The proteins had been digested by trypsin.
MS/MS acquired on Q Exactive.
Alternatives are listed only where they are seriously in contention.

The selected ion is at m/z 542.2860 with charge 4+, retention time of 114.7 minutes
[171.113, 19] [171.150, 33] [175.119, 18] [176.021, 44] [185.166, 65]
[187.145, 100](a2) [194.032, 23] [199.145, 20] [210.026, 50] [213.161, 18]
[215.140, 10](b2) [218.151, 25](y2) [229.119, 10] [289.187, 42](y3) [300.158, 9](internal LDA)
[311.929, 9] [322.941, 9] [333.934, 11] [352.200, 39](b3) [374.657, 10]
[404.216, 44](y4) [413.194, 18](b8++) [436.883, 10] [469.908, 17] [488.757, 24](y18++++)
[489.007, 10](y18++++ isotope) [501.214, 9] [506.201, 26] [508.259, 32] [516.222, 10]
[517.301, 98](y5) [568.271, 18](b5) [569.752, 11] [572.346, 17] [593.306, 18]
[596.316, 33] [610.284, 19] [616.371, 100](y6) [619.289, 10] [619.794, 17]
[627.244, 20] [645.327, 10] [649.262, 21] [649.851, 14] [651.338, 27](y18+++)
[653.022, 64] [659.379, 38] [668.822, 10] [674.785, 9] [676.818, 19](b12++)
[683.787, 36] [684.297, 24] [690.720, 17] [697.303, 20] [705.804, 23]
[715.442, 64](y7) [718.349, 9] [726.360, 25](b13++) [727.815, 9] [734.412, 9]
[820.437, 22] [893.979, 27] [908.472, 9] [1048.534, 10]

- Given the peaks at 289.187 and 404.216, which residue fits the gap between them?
  Observed 115.029, residue mass 115.027, matched to aspartate (D).

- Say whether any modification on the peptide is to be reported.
  No modification to report.

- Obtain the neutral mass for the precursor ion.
  The value is 2165.115 Da, the product of (m/z − 1.00728) and 4.

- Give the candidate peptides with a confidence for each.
  TLHTDEGAHFDKVVVLDAAK
Probability correct: 99%